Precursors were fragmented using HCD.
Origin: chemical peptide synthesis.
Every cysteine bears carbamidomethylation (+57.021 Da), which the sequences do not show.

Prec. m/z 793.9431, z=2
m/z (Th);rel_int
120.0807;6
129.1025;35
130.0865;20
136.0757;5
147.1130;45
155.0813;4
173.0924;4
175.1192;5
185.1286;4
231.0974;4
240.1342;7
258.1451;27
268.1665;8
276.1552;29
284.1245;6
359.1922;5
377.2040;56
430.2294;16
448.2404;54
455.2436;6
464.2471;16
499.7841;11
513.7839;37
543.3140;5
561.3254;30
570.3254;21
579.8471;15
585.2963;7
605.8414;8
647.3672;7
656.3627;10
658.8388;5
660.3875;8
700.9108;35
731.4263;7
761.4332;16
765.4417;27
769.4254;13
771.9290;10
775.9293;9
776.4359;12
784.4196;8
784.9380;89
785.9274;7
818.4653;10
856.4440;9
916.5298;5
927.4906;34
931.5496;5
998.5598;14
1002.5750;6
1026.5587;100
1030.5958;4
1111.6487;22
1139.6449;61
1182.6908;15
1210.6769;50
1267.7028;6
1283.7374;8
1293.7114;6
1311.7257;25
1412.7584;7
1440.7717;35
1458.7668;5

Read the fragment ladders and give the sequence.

The precursor ion (m/z 793.9431, charge 2+) has a neutral mass of 1585.872 Da.

y-ion series, C-terminus onward, starting at 19.018 (water plus a proton):
y1 147.1130: +128.0952 = K
y2 276.1552: +129.0422 = E
y3 377.2040: +101.0488 = T
y4 448.2404: +71.0364 = A
y5 561.3254: +113.0850 = L/I
y6 660.3875: +99.0621 = V
y7 731.4263: +71.0388 = A
y8 818.4653: +87.0390 = S
y9 931.5496: +113.0843 = L/I
y10 1002.5750: +71.0254 = A
From the last y ion up to MH+: 584.30 = an unassigned stretch

b series (read from the N-terminus; start 1.007, a proton):
b(n) 585.2963: +584.2890 = an unassigned stretch
b(n) 769.4254: +184.1291 = maybe A + L/I; order not shown
b(n) 856.4440: +87.0186 = S
b(n) 927.4906: +71.0466 = A
b(n) 1026.5587: +99.0681 = V
b(n) 1139.6449: +113.0862 = L/I
b(n) 1210.6769: +71.0320 = A
b(n) 1311.7257: +101.0488 = T
b(n) 1440.7717: +129.0460 = E
End of the b ladder to MH+ - H2O: 128.10 = K

The steps fix <gap 584.2890>ALSAVLATEK, where a mass stands for residues that they leave open. I and L are not distinguished.

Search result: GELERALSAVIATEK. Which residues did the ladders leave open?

584.2890 = GELER (calculated 584.292)
Whole peptide: calculated 1585.868 Da, measured 1585.872.

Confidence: almost certain
Peak assignments: 147.1130 y1; 276.1552 y2; 377.2040 y3; 448.2404 y4; 561.3254 y5; 660.3875 y6; 731.4263 y7; 818.4653 y8; 931.5496 y9; 1002.5750 y10; 579.8471 y11^2+; 700.9108 y13^2+; 765.4417 y14^2+; 585.2963 b5; 769.4254 b7; 856.4440 b8; 927.4906 b9; 464.2471 b9^2+; 1026.5587 b10; 513.7839 b10^2+; 1139.6449 b11; 570.3254 b11^2+; 1210.6769 b12; 605.8414 b12^2+; 1311.7257 b13; 656.3627 b13^2+; 1440.7717 b14; 129.1025 y1-H2O; 130.0865 y1-NH3; 258.1451 y2-H2O; 359.1922 y3-H2O; 430.2294 y4-H2O; 543.3140 y5-H2O; 455.2436 b9-H2O^2+; 1293.7114 b13-H2O; 647.3672 b13-H2O^2+; 998.5598 a10; 1111.6487 a11; 1182.6908 a12; 1283.7374 a13; 784.9380 precursor-H2O^2+; 155.0813 int AT-H2O; 173.0924 int AT; 185.1286 int AL; 231.0974 int TE